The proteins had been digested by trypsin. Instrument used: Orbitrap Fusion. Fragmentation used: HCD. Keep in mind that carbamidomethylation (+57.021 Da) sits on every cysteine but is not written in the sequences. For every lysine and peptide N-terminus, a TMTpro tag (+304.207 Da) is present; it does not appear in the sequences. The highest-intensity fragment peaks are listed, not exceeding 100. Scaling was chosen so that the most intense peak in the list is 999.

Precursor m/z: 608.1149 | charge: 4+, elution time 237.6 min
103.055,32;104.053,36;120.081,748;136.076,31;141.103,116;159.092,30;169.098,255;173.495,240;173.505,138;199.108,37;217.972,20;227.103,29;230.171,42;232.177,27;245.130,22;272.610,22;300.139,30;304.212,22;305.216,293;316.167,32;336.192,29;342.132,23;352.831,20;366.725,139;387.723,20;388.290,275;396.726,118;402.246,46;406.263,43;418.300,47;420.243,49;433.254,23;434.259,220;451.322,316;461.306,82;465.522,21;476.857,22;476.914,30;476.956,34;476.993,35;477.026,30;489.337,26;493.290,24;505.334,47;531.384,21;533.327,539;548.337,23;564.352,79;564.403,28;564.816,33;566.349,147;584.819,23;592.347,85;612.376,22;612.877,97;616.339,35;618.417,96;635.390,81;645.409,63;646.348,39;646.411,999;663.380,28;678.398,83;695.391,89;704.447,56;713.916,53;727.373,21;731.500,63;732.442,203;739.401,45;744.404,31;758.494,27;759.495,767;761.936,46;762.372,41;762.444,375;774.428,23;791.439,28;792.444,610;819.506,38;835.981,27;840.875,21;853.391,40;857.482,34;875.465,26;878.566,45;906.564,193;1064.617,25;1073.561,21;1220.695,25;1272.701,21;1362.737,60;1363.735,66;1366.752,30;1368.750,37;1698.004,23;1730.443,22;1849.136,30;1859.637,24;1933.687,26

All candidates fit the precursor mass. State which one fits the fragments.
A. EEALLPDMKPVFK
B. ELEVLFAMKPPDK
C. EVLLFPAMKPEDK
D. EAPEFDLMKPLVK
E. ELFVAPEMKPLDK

(C)

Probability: 99%
Fragment ions:
104.05 → Imm-M
120.08 → Imm-F
141.10 → internal PA-CO
169.10 → internal PA
199.11 → internal PE-CO
227.10 → internal PE
245.13 → internal FP
300.14 → internal PAM
305.22 → intact tag
316.17 → internal FPA
342.13 → internal PED
387.72 → y4-H2O²⁺
396.73 → y4²⁺
406.26 → a1
434.26 → b1
451.32 → y1
505.33 → a2
533.33 → b2
548.34 → y2-H2O
564.35 → internal MK
566.35 → y2
612.88 → y5²⁺
618.42 → a3
635.39 → internal AMK
646.41 → b3
678.40 → y6²⁺
695.39 → y3
713.92 → y7²⁺
731.50 → a4
732.44 → internal PAMK
759.50 → b4
762.44 → y8²⁺
774.43 → y4-H2O
792.44 → y4
819.51 → b9²⁺
835.98 → y9²⁺
878.57 → a5
906.56 → b5